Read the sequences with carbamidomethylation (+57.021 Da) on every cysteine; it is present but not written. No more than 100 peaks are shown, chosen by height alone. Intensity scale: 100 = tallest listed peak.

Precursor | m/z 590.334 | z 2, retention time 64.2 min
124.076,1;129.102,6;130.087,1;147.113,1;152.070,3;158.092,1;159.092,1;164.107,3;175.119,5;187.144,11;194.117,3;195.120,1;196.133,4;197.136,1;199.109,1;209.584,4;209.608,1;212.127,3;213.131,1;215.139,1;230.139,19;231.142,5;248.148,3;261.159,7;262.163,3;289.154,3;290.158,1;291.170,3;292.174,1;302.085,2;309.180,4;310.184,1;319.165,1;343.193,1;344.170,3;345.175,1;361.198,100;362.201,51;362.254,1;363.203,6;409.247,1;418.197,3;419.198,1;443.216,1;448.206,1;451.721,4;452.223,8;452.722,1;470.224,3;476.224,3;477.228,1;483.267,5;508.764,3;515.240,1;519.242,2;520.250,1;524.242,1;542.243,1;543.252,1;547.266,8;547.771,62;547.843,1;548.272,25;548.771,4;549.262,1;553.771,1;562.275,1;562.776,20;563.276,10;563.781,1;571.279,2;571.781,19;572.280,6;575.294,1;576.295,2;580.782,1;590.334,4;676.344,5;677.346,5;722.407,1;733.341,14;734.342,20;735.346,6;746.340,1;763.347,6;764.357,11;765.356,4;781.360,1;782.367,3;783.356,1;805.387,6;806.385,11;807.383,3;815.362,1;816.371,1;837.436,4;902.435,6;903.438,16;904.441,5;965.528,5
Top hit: TIKDVVDYVK
Confidence in the match: very likely
Modified residues: none
Formula: C54H90N12O17
Theoretical neutral mass: 1178.6547 Da
Backbone bonds with an ion: 5 of 9
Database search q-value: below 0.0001
Protein match: Acyl carrier protein (acpP, A0A3Q8CCP9)
Location: 65-74
Identified fragments:
- y1+ +K, 147.11
- y3+ +YV, 409.25
- y6+ +VVD, 722.41
- y7+ +D, 837.44
- y8+ +K, 965.53
- y8++, 483.27
- b2+ +TI, 215.14
- y1-H2O+, 129.10
- y1-NH3+, 130.09
- b9-NH3++, 508.76
- a2+, 187.14
- prec++, 590.33

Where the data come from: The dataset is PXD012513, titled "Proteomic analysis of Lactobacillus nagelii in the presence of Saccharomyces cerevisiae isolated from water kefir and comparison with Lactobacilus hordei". The sample: organism: Liquorilactobacillus hordei; strain: TMW 1.1822; material: whole culture cells; treatment: none (single culture); time: 10 hour; medium: water kefir medium. Protease for the digest: trypsin. Instrument: Q Exactive HF, HCD.